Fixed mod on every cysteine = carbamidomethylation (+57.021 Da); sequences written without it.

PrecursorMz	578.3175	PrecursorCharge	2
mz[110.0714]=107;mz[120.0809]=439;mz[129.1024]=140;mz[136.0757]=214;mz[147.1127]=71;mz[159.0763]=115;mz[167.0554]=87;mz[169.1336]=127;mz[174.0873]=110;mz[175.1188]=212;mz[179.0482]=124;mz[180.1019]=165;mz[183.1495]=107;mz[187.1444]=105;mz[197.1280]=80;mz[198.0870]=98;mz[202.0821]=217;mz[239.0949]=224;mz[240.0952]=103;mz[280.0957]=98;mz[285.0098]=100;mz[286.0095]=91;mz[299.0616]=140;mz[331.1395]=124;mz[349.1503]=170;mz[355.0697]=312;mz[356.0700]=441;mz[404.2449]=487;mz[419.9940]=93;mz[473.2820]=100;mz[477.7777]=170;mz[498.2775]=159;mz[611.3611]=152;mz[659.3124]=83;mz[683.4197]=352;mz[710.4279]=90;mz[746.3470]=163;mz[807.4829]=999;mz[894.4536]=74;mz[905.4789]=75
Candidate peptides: {"NSFPVIHSVR": 0.99}
Modified residues: none | Monoisotopic mass: 1154.6196 Da | Intensity explained: 50% | Bond coverage: 6 of 9 | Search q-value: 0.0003 | Protein match: Ribosomal protein S8 (A0A0F7SVX9) | Taxon: Phaffia rhodozyma
Identified fragments:
807.4829 y_7
404.2449 y_7++
120.0809 imm(F)
202.0821 b_2
175.1188 y_1
349.1503 b_3
477.7777 y_8++
498.2775 y_4
611.3611 y_5
169.1336 int PV-CO
331.1395 b_3-H2O
174.0873 a_2
110.0714 imm(H)
710.4279 y_6
197.1280 int PV

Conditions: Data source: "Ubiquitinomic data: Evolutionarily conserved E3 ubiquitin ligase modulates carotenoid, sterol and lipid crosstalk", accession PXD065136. Species: Phaffia rhodozyma. The digestion used trypsin. The measurements used Q Exactive HF-X as the mass spectrometer and HCD for fragmentation.